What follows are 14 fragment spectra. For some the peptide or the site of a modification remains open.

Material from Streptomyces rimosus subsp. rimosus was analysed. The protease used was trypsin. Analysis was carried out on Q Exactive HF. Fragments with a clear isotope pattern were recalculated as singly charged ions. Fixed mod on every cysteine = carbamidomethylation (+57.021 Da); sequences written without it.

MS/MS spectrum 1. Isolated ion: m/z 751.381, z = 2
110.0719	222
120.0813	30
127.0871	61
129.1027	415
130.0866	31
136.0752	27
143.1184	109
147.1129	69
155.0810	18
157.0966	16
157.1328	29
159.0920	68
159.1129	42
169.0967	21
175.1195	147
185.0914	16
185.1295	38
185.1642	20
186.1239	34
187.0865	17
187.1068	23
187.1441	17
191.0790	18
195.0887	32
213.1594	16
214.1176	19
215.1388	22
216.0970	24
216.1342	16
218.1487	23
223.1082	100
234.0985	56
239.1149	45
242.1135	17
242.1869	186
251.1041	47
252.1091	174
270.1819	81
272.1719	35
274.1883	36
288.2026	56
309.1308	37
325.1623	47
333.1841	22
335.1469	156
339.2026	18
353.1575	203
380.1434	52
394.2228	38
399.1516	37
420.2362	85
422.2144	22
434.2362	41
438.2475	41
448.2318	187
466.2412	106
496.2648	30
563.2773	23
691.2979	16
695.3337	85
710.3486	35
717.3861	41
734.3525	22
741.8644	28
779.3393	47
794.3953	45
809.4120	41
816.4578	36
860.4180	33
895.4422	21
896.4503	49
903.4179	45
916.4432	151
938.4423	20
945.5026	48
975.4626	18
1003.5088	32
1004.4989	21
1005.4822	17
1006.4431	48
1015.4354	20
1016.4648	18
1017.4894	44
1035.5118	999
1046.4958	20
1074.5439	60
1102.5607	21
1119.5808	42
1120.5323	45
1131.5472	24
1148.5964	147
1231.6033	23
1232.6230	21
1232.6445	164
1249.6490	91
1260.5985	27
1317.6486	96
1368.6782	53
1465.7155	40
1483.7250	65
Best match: GGHTLPEVFETASR isolated at M+1 (confidence 0.99)
Molecular formula: C65H101N19O22
Matched peaks: imm(H) at 110.0719, imm(F) at 120.0813, y(1) at 175.1195, int(TL-CO) at 187.1441, int(GH) at 195.0887, int(TL) at 215.1388, b(3)-H2O at 234.0985, int(HT) at 239.1149, b(3) at 252.1091, a(4) at 325.1623, y(3) at 333.1841, b(4)-H2O at 335.1469, b(4) at 353.1575, y(4) at 434.2362, a(5) at 438.2475, b(5)-H2O at 448.2318, b(5) at 466.2412, y(5) at 563.2773, y(6) at 710.3486, parent-H2O^2+ at 741.8644, y(7) at 809.4120, y(9) at 1035.5118, y(10) at 1148.5964, y(11)-NH3 at 1232.6230, y(11) at 1249.6490, y(12)-H2O at 1368.6782

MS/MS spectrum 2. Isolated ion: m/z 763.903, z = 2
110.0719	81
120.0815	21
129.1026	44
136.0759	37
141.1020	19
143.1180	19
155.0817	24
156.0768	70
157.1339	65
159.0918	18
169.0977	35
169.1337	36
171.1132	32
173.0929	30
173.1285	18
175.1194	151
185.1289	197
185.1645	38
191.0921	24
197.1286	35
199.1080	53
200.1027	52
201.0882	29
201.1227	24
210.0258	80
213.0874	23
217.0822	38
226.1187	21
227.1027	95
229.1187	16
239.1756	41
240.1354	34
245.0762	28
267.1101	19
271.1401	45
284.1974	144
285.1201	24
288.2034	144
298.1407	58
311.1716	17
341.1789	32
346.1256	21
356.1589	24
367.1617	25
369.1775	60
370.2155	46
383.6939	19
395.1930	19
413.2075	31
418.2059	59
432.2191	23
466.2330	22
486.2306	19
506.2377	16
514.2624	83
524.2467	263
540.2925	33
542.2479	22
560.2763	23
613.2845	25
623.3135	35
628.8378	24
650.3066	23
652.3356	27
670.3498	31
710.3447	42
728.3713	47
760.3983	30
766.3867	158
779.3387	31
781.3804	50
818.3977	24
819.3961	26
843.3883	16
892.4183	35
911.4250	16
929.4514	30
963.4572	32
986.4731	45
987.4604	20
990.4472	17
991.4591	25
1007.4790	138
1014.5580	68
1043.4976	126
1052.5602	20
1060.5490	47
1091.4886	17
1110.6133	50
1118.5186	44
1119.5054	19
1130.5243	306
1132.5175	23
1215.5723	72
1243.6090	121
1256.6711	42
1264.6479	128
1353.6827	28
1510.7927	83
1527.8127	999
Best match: LAVLSGGYPEHDLR (confidence 0.99)
Molecular formula: C68H107N19O21
Matched peaks: imm(H) at 110.0719, imm(Y) at 136.0759, a(2) at 157.1339, y(1) at 175.1194, b(2) at 185.1289, b(3) at 284.1974, y(2) at 288.2034, y(4) at 540.2925, y(6) at 766.3867, y(7) at 929.4514, y(8) at 986.4731, y(9) at 1043.4976, y(10) at 1130.5243, y(11) at 1243.6090

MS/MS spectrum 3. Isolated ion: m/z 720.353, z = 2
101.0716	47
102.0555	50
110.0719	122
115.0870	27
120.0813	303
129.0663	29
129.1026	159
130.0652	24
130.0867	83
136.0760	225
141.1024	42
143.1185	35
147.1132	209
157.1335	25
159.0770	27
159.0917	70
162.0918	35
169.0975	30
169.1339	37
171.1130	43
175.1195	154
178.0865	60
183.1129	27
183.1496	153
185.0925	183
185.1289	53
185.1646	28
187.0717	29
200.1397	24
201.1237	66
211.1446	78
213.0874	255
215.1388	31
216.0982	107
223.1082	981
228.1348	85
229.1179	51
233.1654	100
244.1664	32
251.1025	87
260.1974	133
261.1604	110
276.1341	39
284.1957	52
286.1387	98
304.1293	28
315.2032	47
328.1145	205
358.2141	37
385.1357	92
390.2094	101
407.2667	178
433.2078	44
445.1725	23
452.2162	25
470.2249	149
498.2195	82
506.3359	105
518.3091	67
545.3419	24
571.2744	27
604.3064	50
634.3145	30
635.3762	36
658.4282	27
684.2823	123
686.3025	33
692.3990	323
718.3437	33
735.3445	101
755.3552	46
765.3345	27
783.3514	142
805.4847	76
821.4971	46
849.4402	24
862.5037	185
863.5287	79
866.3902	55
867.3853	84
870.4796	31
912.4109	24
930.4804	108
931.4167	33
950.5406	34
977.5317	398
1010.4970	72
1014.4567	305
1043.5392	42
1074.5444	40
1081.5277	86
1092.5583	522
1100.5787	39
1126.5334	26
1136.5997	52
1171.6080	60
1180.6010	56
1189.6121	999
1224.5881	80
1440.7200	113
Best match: SYPDDGLGEVFLK (confidence 0.99)
Molecular formula: C66H98N14O22
Matched peaks: imm(E) at 102.0555, imm(F) at 120.0813, y(1)-H2O at 129.1026, y(1)-NH3 at 130.0867, imm(Y) at 136.0760, int(GL-CO) at 143.1185, y(1) at 147.1132, int(GE-CO) at 159.0770, int(GL) at 171.1130, int(PD-CO) at 185.0925, int(GE) at 187.0717, int(EV-CO) at 201.1237, int(PD) at 213.0874, a(2) at 223.1082, int(GLG) at 228.1348, int(EV) at 229.1179, int(FL-CO) at 233.1654, b(2) at 251.1025, y(2) at 260.1974, int(FL) at 261.1604, int(DGL) at 286.1387, int(PDD) at 328.1145, int(PDDG) at 385.1357, y(3) at 407.2667, int(GEVF) at 433.2078, b(4)-H2O at 445.1725, int(PDDGL) at 498.2195, y(4) at 506.3359, y(5) at 635.3762, y(6) at 692.3990, y(7) at 805.4847, y(8) at 862.5037, y(9) at 977.5317, y(10)-H2O at 1074.5444, y(10) at 1092.5583, y(11)-H2O at 1171.6080, y(11) at 1189.6121

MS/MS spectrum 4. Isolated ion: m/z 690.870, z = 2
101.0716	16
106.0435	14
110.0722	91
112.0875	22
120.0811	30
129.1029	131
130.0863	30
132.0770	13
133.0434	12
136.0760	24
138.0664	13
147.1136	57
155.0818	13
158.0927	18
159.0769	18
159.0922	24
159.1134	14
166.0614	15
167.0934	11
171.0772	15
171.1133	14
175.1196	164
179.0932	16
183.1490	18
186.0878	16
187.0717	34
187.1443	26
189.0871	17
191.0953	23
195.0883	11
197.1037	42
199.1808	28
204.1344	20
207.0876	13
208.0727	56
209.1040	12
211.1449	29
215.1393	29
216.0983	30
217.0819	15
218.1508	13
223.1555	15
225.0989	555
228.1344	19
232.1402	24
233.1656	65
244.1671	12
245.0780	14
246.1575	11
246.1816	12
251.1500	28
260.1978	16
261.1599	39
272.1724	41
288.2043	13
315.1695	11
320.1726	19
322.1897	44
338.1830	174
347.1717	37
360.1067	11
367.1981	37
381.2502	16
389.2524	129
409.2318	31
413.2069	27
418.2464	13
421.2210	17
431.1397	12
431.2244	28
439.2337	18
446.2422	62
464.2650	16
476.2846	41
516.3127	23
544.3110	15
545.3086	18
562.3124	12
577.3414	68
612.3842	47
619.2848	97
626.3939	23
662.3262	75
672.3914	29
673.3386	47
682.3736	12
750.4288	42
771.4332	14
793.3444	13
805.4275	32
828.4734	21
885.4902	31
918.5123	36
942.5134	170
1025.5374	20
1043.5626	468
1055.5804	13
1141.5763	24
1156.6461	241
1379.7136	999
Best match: SHITGGGLANNLAR (confidence 0.99)
Molecular formula: C57H97N21O19
Matched peaks: imm(H) at 110.0722, imm(R-NH3) at 112.0875, y(1)-NH3 at 158.0927, y(1) at 175.1196, a(2) at 197.1037, b(2)-H2O at 207.0876, int(TGG) at 216.0983, b(2) at 225.0989, int(GGL) at 228.1344, y(2) at 246.1575, b(3)-H2O at 320.1726, b(3) at 338.1830, b(4)-H2O at 421.2210, b(4) at 439.2337, y(8) at 828.4734, y(9) at 885.4902, y(10) at 942.5134, y(11) at 1043.5626, y(12) at 1156.6461

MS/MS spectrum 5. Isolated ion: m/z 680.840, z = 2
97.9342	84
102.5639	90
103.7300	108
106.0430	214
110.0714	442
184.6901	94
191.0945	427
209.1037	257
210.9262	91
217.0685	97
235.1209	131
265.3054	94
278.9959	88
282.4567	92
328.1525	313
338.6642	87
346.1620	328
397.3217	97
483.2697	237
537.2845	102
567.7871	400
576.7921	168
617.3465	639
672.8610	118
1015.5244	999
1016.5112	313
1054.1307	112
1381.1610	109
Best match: AHHPEQGSLTQR (confidence 0.60)
Matched peaks: imm(H) at 110.0714, b(2)-H2O at 191.0945, b(2) at 209.1037, int(HP) at 235.1209, b(3)-H2O at 328.1525, b(3) at 346.1620, y(10)-H2O^2+ at 567.7871, y(10)^2+ at 576.7921, y(9) at 1015.5244

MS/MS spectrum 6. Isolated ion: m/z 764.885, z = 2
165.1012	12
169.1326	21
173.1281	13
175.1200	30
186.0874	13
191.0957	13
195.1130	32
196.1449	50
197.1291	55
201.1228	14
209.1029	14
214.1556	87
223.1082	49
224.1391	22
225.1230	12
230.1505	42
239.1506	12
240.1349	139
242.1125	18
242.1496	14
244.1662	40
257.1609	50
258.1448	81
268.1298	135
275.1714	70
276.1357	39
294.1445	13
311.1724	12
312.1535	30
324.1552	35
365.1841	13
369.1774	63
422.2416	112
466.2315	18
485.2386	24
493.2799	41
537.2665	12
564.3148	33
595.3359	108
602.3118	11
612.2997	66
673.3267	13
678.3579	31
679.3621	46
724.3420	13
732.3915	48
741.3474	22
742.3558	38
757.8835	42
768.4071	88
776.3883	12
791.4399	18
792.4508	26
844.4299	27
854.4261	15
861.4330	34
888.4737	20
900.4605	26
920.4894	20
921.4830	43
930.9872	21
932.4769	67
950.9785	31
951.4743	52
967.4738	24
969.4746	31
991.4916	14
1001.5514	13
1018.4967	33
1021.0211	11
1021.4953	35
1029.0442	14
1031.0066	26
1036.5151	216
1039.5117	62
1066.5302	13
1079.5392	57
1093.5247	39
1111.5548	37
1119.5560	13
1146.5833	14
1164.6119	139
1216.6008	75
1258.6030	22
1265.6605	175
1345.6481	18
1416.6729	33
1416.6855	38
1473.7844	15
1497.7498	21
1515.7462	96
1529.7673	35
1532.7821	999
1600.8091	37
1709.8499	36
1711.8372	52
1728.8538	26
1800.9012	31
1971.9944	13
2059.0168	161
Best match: no confident match

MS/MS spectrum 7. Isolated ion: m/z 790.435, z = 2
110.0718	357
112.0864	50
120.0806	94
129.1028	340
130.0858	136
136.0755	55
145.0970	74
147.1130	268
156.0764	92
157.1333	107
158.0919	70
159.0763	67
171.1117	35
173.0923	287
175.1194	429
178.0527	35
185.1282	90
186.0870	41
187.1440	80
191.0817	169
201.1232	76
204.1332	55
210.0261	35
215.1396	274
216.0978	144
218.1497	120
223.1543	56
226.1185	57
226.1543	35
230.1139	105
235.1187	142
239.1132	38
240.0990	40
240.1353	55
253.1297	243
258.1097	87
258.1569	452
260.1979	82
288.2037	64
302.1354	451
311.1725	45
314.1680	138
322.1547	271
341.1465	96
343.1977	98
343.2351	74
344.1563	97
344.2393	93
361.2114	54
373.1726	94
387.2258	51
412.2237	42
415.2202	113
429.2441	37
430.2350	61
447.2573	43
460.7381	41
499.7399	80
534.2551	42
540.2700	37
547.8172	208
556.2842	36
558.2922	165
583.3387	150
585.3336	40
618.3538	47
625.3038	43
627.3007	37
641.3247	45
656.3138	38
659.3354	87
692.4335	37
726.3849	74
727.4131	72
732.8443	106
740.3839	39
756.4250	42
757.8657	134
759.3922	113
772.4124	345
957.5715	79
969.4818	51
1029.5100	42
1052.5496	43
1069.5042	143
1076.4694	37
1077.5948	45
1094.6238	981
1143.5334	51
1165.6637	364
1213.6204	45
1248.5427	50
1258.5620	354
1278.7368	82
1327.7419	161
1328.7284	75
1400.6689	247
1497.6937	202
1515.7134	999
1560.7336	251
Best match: TAEIAPIQLRPHPH (confidence 0.99)
Molecular formula: C71H114N22O19
Matched peaks: imm(H) at 110.0718, imm(R-NH3) at 112.0864, a(2) at 145.0970, y(1) at 156.0764, b(2) at 173.0923, y(2)-H2O at 235.1187, y(2) at 253.1297, b(3) at 302.1354, a(4) at 387.2258, b(4) at 415.2202, y(9)^2+ at 547.8172, y(10)^2+ at 583.3387, y(6) at 756.4250, y(9)-NH3 at 1077.5948, y(9) at 1094.6238, y(10) at 1165.6637, y(11) at 1278.7368, b(12) at 1327.7419

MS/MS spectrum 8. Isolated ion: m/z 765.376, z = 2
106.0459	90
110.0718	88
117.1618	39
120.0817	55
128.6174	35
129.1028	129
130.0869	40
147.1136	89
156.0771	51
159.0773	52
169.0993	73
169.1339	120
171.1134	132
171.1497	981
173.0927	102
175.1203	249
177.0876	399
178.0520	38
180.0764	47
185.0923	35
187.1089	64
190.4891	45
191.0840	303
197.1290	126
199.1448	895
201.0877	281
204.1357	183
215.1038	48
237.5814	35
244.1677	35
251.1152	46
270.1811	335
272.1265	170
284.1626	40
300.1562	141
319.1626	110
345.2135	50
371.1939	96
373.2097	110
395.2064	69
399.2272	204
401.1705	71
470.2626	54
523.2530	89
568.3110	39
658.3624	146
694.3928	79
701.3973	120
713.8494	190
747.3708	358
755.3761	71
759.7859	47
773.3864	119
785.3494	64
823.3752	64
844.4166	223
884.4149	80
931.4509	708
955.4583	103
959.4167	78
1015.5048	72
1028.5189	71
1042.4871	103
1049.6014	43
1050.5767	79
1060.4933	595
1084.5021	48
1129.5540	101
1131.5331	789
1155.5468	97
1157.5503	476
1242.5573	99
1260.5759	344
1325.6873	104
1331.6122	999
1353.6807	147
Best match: VVAEAESADREPVSA (confidence 0.99)
Molecular formula: C63H104N18O26
Matched peaks: y(2)-H2O at 159.0773, int(VS-H2O) at 169.0993, int(PV-CO) at 169.1339, int(VA) at 171.1134, a(2) at 171.1497, int(AE-CO) at 173.0927, y(2) at 177.0876, int(VS) at 187.1089, int(PV) at 197.1290, b(2) at 199.1448, int(AE) at 201.0877, b(3) at 270.1811, int(AEA) at 272.1265, int(PVS) at 284.1626, int(VAE) at 300.1562, int(VAEA) at 371.1939, y(4) at 373.2097, b(4) at 399.2272, int(AEAE) at 401.1705, b(5) at 470.2626, y(7)-H2O at 755.3761, y(7) at 773.3864, y(8) at 844.4166, y(9) at 931.4509, y(10)-H2O at 1042.4871, y(10) at 1060.4933, a(11) at 1129.5540, y(11) at 1131.5331, b(11) at 1157.5503, y(12)-H2O at 1242.5573, y(12) at 1260.5759, y(13) at 1331.6122, b(13) at 1353.6807

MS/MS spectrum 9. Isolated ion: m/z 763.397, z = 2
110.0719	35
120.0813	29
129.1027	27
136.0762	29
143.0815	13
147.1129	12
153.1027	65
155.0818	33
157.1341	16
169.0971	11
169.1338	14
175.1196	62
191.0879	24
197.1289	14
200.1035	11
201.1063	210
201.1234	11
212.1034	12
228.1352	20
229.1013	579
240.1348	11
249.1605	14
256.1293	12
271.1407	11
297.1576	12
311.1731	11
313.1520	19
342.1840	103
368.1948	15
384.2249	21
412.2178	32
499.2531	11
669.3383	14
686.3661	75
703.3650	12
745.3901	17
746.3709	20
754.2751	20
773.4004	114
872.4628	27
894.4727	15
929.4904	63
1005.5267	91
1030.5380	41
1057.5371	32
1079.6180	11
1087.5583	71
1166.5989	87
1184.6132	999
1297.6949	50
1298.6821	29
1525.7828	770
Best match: PMIPGTGVSPMSPVR (confidence 0.90)
Molecular formula: C66H112N18O19S2
Matched peaks: int(PG) at 155.0818, int(PV-CO) at 169.1338, y(1) at 175.1196, int(PV) at 197.1289, a(2) at 201.1063, b(2) at 229.1013, int(PGT) at 256.1293, int(PGTG) at 313.1520, b(3) at 342.1840, int(PGTGV) at 412.2178, int(PGTGVS) at 499.2531, y(6)-NH3 at 669.3383, y(6) at 686.3661, y(7) at 773.4004, y(8) at 872.4628, y(9) at 929.4904, y(10) at 1030.5380, y(11) at 1087.5583, y(12)-H2O at 1166.5989, y(12) at 1184.6132, y(13) at 1297.6949, parent at 1525.7828

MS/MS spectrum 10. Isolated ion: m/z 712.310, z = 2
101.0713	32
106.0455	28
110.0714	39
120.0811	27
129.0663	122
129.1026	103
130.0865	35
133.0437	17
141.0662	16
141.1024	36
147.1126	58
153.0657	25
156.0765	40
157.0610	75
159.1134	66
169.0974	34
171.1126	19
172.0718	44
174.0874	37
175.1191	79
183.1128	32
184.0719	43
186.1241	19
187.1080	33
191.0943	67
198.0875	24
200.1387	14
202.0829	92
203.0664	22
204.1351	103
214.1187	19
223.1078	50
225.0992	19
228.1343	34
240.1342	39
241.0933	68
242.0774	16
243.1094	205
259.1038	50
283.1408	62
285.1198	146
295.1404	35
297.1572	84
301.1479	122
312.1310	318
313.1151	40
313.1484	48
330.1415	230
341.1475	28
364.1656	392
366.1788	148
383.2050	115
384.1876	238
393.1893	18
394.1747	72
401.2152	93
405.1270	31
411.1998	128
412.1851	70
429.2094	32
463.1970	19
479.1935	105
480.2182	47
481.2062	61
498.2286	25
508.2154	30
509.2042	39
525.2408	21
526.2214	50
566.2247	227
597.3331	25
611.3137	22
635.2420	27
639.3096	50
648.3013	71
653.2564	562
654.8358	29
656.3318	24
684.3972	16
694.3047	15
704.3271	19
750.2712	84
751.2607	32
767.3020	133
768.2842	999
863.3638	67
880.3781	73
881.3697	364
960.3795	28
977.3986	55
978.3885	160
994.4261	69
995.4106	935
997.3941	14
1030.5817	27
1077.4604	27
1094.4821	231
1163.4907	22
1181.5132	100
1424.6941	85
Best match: AGNSVNLN[Deamidated]SSDCGK (confidence 0.99)
Molecular formula: C54H90N18O25S
Matched peaks: a(2) at 101.0713, b(2) at 129.0663, y(1)-H2O at 129.1026, y(1)-NH3 at 130.0865, imm(C(cam)) at 133.0437, y(1) at 147.1126, int(GN) at 172.0718, int(NS-CO) at 174.0874, int(NS-H2O) at 184.0719, y(2)-H2O at 186.1241, y(2)-NH3 at 187.1080, int(NL-CO) at 200.1387, int(NS) at 202.0829, int(N[Deamidated]S) at 203.0664, y(2) at 204.1351, int(VN) at 214.1187, b(3)-H2O at 225.0992, int(NL) at 228.1343, int(GNS-H2O) at 241.0933, b(3) at 243.1094, int(GNS) at 259.1038, b(4)-H2O at 312.1310, b(4)-NH3 at 313.1151, b(4) at 330.1415, y(3) at 364.1656, a(5) at 401.2152, int(N[Deamidated]SSD) at 405.1270, b(5)-H2O at 411.1998, b(5)-NH3 at 412.1851, b(5) at 429.2094, y(4) at 479.1935, b(6)-H2O at 525.2408, b(6)-NH3 at 526.2214, y(5) at 566.2247, y(6)-H2O at 635.2420, b(7)-NH3 at 639.3096, y(6) at 653.2564, b(7) at 656.3318, y(7)-H2O at 750.2712, y(7)-NH3 at 751.2607, y(7) at 768.2842, y(8)-H2O at 863.3638, y(8) at 881.3697, y(9)-H2O at 977.3986, y(9)-NH3 at 978.3885, y(9) at 995.4106, y(10)-NH3 at 1077.4604, y(10) at 1094.4821, y(11) at 1181.5132

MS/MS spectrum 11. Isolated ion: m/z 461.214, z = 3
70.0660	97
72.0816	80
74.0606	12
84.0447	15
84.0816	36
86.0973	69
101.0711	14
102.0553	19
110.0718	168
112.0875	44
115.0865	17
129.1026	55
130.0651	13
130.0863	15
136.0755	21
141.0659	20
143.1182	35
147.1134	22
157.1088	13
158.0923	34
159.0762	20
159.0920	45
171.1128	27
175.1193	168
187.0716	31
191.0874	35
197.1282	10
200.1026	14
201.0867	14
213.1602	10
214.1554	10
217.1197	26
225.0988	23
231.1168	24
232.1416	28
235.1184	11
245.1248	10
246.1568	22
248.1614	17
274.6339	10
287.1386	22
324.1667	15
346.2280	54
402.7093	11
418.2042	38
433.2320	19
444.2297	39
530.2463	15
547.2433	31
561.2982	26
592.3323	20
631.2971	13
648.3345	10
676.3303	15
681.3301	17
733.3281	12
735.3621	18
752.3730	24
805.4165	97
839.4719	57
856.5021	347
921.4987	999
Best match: HSVHSTWEGEGR (confidence 0.99)
Molecular formula: C58H84N20O20
Matched peaks: imm(V) at 72.0816, imm(T) at 74.0606, imm(E-H2O) at 84.0447, imm(E) at 102.0553, imm(H) at 110.0718, imm(R-NH3) at 112.0875, y(1)-H2O at 157.1088, y(1)-NH3 at 158.0923, imm(W) at 159.0920, y(1) at 175.1193, b(2) at 225.0988, b(4)^2+ at 231.1168, y(2) at 232.1416, b(5)^2+ at 274.6339, b(3) at 324.1667, y(4) at 418.2042, b(5)-H2O at 530.2463, y(5) at 547.2433, b(6)-H2O at 631.2971, y(6) at 733.3281

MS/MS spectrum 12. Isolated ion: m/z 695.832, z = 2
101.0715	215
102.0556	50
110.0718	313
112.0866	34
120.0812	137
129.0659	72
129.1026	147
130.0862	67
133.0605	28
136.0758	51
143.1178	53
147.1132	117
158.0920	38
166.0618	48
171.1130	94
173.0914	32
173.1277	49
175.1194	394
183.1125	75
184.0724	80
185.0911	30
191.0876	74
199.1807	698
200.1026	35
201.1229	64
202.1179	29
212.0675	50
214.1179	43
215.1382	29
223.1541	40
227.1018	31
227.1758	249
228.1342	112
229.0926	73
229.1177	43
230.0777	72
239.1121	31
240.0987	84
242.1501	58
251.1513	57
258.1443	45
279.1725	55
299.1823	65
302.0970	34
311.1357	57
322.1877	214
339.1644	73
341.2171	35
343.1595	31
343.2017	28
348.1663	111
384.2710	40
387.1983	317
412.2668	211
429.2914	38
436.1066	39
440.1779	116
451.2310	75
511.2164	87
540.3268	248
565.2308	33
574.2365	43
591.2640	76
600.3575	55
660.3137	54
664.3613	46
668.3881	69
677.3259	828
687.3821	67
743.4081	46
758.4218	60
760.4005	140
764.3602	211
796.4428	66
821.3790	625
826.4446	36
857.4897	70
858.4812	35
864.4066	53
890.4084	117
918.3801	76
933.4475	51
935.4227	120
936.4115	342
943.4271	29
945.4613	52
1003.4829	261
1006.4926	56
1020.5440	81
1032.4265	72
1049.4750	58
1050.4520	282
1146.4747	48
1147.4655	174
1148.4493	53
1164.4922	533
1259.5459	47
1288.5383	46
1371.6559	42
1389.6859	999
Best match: LLNNN[Deamidated]GSPEEFR (confidence 0.80); else LLNN[Deamidated]NGSPEEFR (confidence 0.20)
Matched peaks (top candidate): imm(E) at 102.0556, imm(R-NH3) at 112.0866, imm(F) at 120.0812, y(1)-NH3 at 158.0920, y(1) at 175.1194, int(SP) at 185.0911, a(2) at 199.1807, int(PE) at 227.1018, b(2) at 227.1758, int(LN) at 228.1342, int(NN) at 229.0926, int(NN[Deamidated]) at 230.0777, y(2) at 322.1877, b(3) at 341.2171, y(3) at 451.2310, y(10)-NH3^2+ at 574.2365, y(5) at 677.3259, y(6) at 764.3602, y(7) at 821.3790, y(8) at 936.4115, y(9) at 1050.4520, y(10)-H2O at 1146.4747, y(10)-NH3 at 1147.4655, y(10) at 1164.4922

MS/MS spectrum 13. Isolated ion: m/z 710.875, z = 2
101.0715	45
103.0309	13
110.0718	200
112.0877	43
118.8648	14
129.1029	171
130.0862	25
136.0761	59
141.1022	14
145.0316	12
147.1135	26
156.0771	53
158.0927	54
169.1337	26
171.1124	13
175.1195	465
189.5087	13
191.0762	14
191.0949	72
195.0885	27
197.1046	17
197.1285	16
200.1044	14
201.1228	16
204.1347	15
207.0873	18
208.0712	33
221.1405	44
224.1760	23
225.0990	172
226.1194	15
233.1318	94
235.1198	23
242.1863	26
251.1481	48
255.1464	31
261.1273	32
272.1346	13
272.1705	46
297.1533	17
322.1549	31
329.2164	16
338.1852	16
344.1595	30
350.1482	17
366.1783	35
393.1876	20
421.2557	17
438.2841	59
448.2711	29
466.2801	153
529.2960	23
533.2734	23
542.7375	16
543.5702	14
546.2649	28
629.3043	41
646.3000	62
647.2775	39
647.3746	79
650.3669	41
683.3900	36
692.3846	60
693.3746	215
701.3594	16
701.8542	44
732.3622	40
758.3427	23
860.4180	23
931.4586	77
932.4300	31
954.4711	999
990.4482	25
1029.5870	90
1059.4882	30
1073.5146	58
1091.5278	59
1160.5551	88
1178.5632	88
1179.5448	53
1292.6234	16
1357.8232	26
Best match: KLSHPVEAYGYR isolated at M+1 (confidence 0.99)
Molecular formula: C65H98N18O18
Matched peaks: imm(H) at 110.0718, imm(R-NH3) at 112.0877, imm(Y) at 136.0761, y(1)-NH3 at 158.0927, int(PV-CO) at 169.1337, y(1) at 175.1195, int(SH-CO) at 197.1046, int(PV) at 197.1285, int(LS) at 201.1228, int(SH-H2O) at 207.0873, b(2)-H2O at 224.1760, int(SH) at 225.0990, int(HP) at 235.1198, b(2) at 242.1863, b(3) at 329.2164, y(2) at 338.1852, a(4) at 438.2841, b(4)-H2O at 448.2711, b(4) at 466.2801, b(10)-NH3^2+ at 533.2734, y(9)^2+ at 546.2649, y(5) at 629.3043, parent-H2O^2+ at 701.3594, parent-NH3^2+ at 701.8542, y(6) at 758.3427, y(8) at 954.4711, y(9)-H2O at 1073.5146, y(9) at 1091.5278, y(10)-H2O at 1160.5551, y(10) at 1178.5632

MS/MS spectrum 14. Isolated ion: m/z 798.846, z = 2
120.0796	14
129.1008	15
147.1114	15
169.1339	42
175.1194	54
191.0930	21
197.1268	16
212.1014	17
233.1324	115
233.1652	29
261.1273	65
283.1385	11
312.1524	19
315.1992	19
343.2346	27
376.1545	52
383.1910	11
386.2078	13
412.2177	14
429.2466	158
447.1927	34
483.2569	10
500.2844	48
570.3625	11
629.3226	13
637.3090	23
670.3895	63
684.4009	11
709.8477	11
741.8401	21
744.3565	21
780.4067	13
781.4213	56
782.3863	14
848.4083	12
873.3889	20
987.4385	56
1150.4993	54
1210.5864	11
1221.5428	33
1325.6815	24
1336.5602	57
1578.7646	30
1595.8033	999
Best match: M[Oxidation]LDAYNEDEAPNAK (confidence 0.99)
Molecular formula: C66H101N17O27S
Matched peaks: y(1)-H2O at 129.1008, y(1) at 147.1114, b(2)-CH4SO at 197.1268, a(2) at 233.1324, b(2) at 261.1273, int(APN) at 283.1385, b(3) at 376.1545, b(4)-CH4SO at 383.1910, y(4)-NH3 at 412.2177, y(4) at 429.2466, b(4) at 447.1927, y(5)-NH3 at 483.2569, y(5) at 500.2844, y(6) at 629.3226, y(7) at 744.3565, y(8) at 873.3889, y(9) at 987.4385, y(10) at 1150.4993, y(11) at 1221.5428, y(12) at 1336.5602